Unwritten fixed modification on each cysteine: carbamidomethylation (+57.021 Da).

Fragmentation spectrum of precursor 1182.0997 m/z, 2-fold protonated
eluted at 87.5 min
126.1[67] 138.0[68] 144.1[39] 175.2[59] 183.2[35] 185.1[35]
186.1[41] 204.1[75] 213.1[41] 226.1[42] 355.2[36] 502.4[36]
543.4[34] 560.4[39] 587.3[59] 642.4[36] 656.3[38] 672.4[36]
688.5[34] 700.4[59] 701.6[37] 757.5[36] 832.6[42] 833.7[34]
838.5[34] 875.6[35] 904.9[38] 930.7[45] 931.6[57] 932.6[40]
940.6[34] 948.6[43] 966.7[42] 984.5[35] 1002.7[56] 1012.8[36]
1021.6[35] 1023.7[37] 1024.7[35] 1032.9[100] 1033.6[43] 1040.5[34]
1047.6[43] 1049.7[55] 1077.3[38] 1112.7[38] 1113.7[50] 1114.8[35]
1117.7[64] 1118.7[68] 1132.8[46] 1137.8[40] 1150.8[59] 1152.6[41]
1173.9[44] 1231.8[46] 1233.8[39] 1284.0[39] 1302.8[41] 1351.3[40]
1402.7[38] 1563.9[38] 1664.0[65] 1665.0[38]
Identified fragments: [(175.2, "y1"), (832.6, "y7"), (931.6, "y8"), (932.6, "y8 M+1"), (1002.7, "y9"), (1032.9, "y18 2+"), (1117.7, "y10"), (1132.8, "y20 2+"), (1402.7, "y13")]
Call: VISPQEFCTAIDAVTEADIKR
Match confidence: 0.90
Error: +0.4 ppm | Share of listed intensity explained: 18% | Cleavages seen: 8 of 20 | Source protein: Peptidase M16, alpha subunit, putative (TGME49_202680, S8GED8) | Residues: 505-525 | Residues whose order the peaks leave open: I2-S3, P4-C8, T9-I11, T15-K20

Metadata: organism=Toxoplasma gondii. Peptides were produced with trypsin as the protease. Instrument | Orbitrap Eclipse. MS2 resolution: low (0.5 m/z tolerance).